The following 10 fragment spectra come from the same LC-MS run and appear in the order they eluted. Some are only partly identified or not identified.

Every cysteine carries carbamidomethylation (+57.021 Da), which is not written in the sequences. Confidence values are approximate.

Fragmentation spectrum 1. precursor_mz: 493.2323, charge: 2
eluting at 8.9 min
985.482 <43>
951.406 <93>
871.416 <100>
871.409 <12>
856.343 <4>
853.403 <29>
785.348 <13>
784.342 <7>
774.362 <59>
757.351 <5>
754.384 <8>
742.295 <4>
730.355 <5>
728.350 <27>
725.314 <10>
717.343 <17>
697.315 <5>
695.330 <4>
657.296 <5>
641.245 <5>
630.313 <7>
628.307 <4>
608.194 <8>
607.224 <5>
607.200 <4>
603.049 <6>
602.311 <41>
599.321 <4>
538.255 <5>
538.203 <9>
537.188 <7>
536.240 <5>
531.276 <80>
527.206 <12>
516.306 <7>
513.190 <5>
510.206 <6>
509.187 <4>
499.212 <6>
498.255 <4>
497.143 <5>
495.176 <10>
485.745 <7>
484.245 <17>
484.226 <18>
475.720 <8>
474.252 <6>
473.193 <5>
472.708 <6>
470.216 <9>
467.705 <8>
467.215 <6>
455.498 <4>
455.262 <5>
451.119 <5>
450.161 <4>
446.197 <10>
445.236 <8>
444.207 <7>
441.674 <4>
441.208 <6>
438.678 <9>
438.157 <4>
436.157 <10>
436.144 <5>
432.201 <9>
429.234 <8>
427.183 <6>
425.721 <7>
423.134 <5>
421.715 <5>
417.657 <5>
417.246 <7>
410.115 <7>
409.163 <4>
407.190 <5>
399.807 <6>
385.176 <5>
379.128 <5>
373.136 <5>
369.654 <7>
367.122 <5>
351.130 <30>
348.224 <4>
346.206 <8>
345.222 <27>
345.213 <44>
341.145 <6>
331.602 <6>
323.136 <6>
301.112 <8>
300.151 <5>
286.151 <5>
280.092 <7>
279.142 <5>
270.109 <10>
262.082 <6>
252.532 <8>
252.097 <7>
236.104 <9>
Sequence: NPGDAGEPTK 0.99
Peak assignments: 252.097 = b3-NH3, 270.109 = PGD internal, 301.112 = GDAG internal, 341.145 = PGDA internal, 345.213 = y3, 367.122 = b4-NH3, 373.136 = DAGE internal, 438.157 = b5-NH3, 474.252 = y4, 484.226 = prec-H2O^2+, 495.176 = b6-NH3, 527.206 = PGDAGE internal, 531.276 = y5, 602.311 = y6, 641.245 = b7, 717.343 = y7, 774.362 = y8, 853.403 = y9-H2O, 871.416 = y9

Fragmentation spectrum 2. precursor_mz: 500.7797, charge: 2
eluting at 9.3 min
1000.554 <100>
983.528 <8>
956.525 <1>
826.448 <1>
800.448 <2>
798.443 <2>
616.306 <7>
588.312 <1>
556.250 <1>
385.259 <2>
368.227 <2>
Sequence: RETTQPIR 0.90
Peak assignments: 368.227 = y3-NH3, 385.259 = y3, 588.312 = a5, 616.306 = b5, 798.443 = a7, 826.448 = b7, 1000.554 = prec

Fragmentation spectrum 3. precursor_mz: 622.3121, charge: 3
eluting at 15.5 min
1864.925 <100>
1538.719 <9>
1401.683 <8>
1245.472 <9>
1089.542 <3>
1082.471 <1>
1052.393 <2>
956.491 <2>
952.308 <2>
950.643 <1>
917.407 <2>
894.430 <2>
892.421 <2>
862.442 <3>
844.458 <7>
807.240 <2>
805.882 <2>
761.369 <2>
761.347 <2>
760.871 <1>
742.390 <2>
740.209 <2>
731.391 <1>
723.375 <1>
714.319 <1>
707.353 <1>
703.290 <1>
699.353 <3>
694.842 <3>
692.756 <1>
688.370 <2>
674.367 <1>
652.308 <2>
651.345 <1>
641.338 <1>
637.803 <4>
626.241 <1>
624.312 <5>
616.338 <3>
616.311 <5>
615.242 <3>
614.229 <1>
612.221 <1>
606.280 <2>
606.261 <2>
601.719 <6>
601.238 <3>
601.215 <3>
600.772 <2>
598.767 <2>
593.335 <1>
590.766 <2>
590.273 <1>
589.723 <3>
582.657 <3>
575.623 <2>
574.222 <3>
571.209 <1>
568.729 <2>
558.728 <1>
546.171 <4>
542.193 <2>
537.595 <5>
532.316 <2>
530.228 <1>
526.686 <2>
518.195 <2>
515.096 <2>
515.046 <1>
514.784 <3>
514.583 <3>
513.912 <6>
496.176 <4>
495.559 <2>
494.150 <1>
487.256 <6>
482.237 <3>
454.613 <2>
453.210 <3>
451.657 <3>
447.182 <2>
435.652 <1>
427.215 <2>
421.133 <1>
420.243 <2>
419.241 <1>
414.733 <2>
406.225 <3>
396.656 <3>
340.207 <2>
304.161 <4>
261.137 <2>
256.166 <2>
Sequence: AALAHQGGADEPLTDSRR 0.90
Peak assignments: 256.166 = b3, 487.256 = y8^2+, 616.311 = b13^2+, 760.871 = y14-H2O^2+, 761.347 = y14-NH3^2+, 761.369 = y14-H2O^2+ 13C, 844.458 = y7, 892.421 = b10, 956.491 = y8-NH3, 1401.683 = y13, 1538.719 = y14, 1864.925 = prec

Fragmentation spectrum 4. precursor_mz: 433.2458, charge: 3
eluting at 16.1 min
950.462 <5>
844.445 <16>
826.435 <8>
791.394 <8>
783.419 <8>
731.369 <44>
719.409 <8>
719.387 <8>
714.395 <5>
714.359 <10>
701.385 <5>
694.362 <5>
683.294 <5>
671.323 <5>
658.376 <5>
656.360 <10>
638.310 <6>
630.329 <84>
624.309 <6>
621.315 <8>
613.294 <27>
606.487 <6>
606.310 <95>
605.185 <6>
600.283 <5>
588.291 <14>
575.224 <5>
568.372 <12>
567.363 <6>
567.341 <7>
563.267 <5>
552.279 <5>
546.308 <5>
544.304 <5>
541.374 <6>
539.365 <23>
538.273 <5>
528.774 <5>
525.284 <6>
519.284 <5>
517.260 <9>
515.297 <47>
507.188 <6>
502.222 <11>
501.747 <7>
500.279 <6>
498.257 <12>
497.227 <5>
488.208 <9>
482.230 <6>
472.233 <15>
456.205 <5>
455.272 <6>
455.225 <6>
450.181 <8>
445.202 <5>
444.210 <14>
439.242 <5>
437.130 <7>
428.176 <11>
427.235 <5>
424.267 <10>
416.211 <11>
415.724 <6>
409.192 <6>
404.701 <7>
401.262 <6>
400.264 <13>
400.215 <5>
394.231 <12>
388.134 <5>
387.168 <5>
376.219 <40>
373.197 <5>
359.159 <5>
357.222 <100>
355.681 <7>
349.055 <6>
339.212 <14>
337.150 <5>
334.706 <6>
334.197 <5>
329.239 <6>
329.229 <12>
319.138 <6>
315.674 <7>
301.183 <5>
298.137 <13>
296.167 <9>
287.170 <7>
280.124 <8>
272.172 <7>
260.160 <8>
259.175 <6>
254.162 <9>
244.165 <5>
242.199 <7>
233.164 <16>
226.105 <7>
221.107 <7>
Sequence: RLSPLTDDRPK 0.99
Peak assignments: 242.199 = a2, 244.165 = y2, 329.229 = a3, 334.706 = b6^2+, 339.212 = b3-H2O, 357.222 = b3, 400.264 = y3, 427.235 = prec-H2O^3+, 488.208 = TDDR internal, 498.257 = y4-NH3, 515.297 = y4, 539.365 = a5, 567.363 = b5, 613.294 = y5-NH3, 630.329 = y5, 731.369 = y6, 826.435 = y7-H2O, 844.445 = y7

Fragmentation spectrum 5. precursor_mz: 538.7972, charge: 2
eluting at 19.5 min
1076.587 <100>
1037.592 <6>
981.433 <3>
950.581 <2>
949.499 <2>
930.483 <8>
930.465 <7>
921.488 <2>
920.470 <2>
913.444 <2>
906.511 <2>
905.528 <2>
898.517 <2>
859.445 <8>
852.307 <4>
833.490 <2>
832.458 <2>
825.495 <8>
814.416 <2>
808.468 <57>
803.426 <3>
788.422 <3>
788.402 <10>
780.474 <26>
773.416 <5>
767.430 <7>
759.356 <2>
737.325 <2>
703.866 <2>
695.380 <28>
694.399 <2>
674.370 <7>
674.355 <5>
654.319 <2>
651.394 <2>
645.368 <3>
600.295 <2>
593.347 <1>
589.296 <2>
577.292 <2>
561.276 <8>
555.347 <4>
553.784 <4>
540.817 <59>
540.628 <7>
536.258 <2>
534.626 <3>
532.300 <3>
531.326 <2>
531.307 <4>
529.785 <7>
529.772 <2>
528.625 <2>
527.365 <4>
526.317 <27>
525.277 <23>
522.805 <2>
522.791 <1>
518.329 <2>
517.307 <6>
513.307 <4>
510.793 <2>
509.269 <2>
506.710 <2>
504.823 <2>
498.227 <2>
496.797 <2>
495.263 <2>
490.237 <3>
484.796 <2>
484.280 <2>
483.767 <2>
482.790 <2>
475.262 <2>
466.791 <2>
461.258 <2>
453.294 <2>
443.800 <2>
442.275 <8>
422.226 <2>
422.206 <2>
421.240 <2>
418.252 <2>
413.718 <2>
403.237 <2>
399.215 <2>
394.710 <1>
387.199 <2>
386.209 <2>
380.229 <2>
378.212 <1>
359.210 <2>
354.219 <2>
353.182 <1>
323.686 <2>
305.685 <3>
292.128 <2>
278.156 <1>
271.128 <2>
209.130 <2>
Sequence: RGFEALNAAK 0.90
Peak assignments: 386.209 = y4-NH3, 394.710 = b7^2+, 403.237 = y4, 490.237 = b4, 529.785 = prec-H2O^2+, 561.276 = b5, 674.355 = b6, 788.402 = b7, 859.445 = b8, 913.444 = b9-NH3, 920.470 = y9, 930.483 = b9, 1076.587 = prec

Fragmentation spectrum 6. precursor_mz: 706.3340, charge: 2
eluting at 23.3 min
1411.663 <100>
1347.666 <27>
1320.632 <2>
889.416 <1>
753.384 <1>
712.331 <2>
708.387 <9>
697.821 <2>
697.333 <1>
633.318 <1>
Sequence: M(+15.99)RELDDLYQGR 0.60 / other 0.40
Peak assignments: 697.333 = prec-H2O^2+, 697.821 = prec-NH3^2+, 889.416 = b7, 1411.663 = prec

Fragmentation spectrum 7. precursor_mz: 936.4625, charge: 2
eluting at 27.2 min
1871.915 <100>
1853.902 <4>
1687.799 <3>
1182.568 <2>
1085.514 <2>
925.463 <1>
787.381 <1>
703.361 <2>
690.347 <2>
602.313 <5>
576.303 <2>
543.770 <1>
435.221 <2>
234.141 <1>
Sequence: AIDYLNPHGTSTPVGDSK 0.90
Peak assignments: 234.141 = y2, 576.303 = b5, 602.313 = y6, 690.347 = b6, 703.361 = y7, 1085.514 = y11, 1182.568 = y12, 1687.799 = y16, 1871.915 = prec

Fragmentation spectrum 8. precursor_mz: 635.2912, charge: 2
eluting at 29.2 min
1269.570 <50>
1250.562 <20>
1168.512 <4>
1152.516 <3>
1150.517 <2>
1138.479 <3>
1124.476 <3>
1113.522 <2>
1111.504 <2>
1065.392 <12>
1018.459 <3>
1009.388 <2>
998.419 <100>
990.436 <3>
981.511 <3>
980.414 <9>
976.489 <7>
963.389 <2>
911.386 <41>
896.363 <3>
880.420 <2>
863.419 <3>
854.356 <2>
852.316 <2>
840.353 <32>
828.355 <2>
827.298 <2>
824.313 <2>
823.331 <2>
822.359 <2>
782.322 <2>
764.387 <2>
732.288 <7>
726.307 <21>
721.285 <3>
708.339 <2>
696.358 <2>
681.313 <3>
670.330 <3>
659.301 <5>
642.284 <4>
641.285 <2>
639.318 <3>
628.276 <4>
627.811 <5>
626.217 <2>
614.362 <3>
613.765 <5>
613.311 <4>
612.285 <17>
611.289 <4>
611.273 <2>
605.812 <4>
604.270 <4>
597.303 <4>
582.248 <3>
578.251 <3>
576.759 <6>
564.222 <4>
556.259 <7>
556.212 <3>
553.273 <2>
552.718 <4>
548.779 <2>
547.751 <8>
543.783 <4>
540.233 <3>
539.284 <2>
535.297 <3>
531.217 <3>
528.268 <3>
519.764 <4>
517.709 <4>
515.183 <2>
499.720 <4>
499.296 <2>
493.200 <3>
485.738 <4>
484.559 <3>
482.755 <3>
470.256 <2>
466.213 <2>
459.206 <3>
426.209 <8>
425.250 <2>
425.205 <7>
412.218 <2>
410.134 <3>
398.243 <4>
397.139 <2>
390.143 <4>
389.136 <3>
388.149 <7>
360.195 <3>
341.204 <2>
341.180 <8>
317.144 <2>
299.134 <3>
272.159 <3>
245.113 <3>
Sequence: TGISANDWYDK 0.99
Peak assignments: 245.113 = y2-NH3, 272.159 = b3, 341.180 = b4-H2O, 388.149 = SAND internal, 412.218 = b5-H2O, 425.205 = y3, 499.720 = y8^2+, 547.751 = y9-NH3^2+, 556.259 = y9^2+, 611.289 = y4, 641.285 = b7-H2O, 642.284 = b7-NH3, 659.301 = b7, 726.307 = y5, 823.331 = y6-NH3, 828.355 = b8-NH3, 840.353 = y6, 911.386 = y7, 980.414 = y8-H2O, 990.436 = b9-H2O, 998.419 = y8, 1111.504 = y9, 1150.517 = y10-H2O, 1168.512 = y10, 1269.570 = prec

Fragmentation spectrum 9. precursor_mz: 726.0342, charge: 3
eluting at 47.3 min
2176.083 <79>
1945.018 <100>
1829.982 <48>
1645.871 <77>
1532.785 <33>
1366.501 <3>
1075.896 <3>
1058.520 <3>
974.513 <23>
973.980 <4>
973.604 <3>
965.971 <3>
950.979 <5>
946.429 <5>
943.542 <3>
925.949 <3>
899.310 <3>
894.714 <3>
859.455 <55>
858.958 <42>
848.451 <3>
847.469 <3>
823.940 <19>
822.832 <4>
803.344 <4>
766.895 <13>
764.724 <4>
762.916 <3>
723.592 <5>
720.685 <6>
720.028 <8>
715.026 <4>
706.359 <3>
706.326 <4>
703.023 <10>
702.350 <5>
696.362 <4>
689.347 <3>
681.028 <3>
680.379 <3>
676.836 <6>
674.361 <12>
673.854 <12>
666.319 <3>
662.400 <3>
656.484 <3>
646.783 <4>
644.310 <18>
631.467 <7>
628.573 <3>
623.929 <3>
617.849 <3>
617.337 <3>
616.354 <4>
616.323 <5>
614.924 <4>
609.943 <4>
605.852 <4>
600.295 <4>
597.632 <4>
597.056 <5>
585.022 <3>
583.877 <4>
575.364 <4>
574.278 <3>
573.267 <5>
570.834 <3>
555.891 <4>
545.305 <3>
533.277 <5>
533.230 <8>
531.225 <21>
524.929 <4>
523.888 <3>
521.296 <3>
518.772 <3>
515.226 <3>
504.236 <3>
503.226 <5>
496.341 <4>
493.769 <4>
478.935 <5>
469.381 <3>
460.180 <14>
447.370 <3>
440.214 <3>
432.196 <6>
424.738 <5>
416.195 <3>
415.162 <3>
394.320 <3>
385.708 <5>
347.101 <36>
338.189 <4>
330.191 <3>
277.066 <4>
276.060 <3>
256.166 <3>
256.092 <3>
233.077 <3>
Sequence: ACDLAIWDVERPAELVYR 0.99
Peak assignments: 338.189 = y2, 347.101 = b3, 460.180 = b4, 493.769 = y8-NH3^2+, 503.226 = a5, 531.225 = b5, 616.354 = y10^2+, 644.310 = b6, 673.854 = y11^2+, 674.361 = y11^2+ 13C, 702.350 = y17^3+, 720.028 = prec-H2O^3+, 766.895 = y12^2+, 847.469 = y7, 858.958 = y14^2+, 859.455 = y14^2+ 13C, 1532.785 = y12, 1645.871 = y13, 1829.982 = y15, 1945.018 = y16, 2176.083 = prec

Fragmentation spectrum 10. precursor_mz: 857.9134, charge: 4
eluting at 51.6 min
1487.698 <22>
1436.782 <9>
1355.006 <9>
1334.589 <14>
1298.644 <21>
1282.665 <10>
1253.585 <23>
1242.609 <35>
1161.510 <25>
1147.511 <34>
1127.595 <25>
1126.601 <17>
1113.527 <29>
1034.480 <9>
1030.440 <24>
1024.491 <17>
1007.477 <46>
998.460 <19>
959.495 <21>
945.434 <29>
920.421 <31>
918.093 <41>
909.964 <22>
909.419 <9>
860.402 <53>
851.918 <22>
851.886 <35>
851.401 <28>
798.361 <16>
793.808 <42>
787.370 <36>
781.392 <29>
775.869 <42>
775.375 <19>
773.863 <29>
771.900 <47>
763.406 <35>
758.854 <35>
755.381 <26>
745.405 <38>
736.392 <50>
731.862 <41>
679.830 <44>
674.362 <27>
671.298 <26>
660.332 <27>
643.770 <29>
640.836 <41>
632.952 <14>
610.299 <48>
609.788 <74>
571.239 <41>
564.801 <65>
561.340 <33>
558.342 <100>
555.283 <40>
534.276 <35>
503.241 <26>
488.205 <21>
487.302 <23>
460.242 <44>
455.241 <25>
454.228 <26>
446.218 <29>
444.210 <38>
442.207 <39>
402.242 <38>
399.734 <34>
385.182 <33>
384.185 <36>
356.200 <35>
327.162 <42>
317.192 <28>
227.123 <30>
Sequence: AGQGAGLSSTDPATGEDVWSAATATPADVADAVAAAR 0.90
Peak assignments: 317.192 = y3, 385.182 = b5, 442.207 = b6, 487.302 = y5, 555.283 = b7, 558.342 = y6, 640.836 = y14-H2O^2+, 945.434 = b11, 1024.491 = b12-H2O, 1113.527 = b13, 1126.601 = y12, 1242.609 = y26^2+, 1253.585 = b15-H2O, 1298.644 = y14

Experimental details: Species of origin: Caulobacter vibrioides NA1000. Sample details: strain: NA1000; medium: PYE. Digested with trypsin. Acquisition was done on timsTOF Pro.